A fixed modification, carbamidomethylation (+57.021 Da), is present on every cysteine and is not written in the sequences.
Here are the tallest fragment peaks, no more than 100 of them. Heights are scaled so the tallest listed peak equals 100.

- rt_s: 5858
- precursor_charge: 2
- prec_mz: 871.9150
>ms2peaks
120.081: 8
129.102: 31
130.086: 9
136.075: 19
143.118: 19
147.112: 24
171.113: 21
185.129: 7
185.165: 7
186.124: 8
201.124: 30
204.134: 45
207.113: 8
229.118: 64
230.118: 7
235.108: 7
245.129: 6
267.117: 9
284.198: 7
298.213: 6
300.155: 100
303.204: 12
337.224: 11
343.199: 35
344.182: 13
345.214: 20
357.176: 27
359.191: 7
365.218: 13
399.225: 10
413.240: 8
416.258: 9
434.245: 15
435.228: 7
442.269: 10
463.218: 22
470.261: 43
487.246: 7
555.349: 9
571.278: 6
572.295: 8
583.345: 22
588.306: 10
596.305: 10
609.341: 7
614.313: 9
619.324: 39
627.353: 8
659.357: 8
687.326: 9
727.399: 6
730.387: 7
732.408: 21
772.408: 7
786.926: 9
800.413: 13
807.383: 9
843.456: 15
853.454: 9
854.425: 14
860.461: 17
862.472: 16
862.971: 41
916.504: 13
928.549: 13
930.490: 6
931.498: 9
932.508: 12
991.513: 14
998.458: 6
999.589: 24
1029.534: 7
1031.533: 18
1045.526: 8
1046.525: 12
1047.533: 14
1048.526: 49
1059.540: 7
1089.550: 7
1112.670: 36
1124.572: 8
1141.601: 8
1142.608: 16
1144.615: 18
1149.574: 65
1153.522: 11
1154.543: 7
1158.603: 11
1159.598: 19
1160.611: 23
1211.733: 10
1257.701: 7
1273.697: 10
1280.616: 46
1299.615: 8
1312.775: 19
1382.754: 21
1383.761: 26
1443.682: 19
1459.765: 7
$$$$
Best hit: DLAYMTGMQIGQMVGK
Match confidence: firm
PTMs: none; Molecular formula: C74H123N19O23S3; Mass error: -2.7 ppm; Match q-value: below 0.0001; Neutral mass: 1741.815 Da
Annotation:
129.102 → y1-H2O
130.086 → y1-NH3
136.075 → imm. Y
147.112 → y1
186.124 → y2-H2O
201.124 → a2
204.134 → y2
229.118 → b2
300.155 → b3
303.204 → y3
434.245 → y4
463.218 → b4
619.324 → y6
732.408 → y7
860.461 → y8
991.513 → y9
1048.526 → y10
1149.574 → y11
1280.616 → y12
1443.682 → y13

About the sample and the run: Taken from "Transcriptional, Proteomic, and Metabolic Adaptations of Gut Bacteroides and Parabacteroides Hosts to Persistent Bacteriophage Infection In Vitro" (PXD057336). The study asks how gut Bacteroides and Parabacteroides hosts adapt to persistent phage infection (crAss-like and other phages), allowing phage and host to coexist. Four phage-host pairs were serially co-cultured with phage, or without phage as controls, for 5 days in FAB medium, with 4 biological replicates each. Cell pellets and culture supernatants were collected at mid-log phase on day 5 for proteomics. Proteins were cut into peptides with trypsin. Fragmentation was carried out by HCD, with Orbitrap Exploris 480 as the instrument.